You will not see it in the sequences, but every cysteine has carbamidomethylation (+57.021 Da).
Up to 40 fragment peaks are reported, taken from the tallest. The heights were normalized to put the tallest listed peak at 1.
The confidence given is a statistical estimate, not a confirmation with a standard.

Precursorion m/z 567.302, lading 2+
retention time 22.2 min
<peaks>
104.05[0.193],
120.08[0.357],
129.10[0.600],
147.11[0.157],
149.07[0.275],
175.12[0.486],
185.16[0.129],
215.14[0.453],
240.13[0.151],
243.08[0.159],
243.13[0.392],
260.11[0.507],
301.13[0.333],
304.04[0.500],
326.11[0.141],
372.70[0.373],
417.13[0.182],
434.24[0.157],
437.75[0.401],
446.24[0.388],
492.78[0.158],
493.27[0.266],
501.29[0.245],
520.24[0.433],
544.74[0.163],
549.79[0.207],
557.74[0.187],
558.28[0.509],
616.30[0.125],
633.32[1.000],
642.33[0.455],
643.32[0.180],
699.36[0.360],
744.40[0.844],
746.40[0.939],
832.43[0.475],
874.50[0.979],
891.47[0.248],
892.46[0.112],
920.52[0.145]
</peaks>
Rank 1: MQKLLSEER [firm]
Modified residues: none
Molecular formula: C47H84N14O16S
Calculated mass: 1132.5910 Da
Matched intensity: 41%
Measured neutral mass: 1132.589 Da
Stretches of unproven order: M1-Q2, S6-E8
Fragment ions:
<peaks>
104.05[0.193] "Imm-M",
120.08[0.357] "?",
129.10[0.600] "?",
147.11[0.157] "?",
149.07[0.275] "?",
175.12[0.486] "y1",
185.16[0.129] "?",
215.14[0.453] "?",
240.13[0.151] "?",
243.08[0.159] "b2-NH3",
243.13[0.392] "?",
260.11[0.507] "b2",
301.13[0.333] "?",
304.04[0.500] "?",
326.11[0.141] "?",
372.70[0.373] "?",
417.13[0.182] "?",
434.24[0.157] "?",
437.75[0.401] "y7 2+",
446.24[0.388] "?",
492.78[0.158] "y8-H2O 2+",
493.27[0.266] "y8-NH3 2+",
501.29[0.245] "b4",
520.24[0.433] "y4",
544.74[0.163] "?",
549.79[0.207] "?",
557.74[0.187] "?",
558.28[0.509] "?",
616.30[0.125] "y5-NH3",
633.32[1.000] "y5",
642.33[0.455] "?",
643.32[0.180] "?",
699.36[0.360] "?",
744.40[0.844] "?",
746.40[0.939] "y6",
832.43[0.475] "?",
874.50[0.979] "y7",
891.47[0.248] "?",
892.46[0.112] "?",
920.52[0.145] "?"
</peaks>

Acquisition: Conditions of this sample: run type: standard. Frag. method: HCD. No biological sample was used; the peptides were synthesised.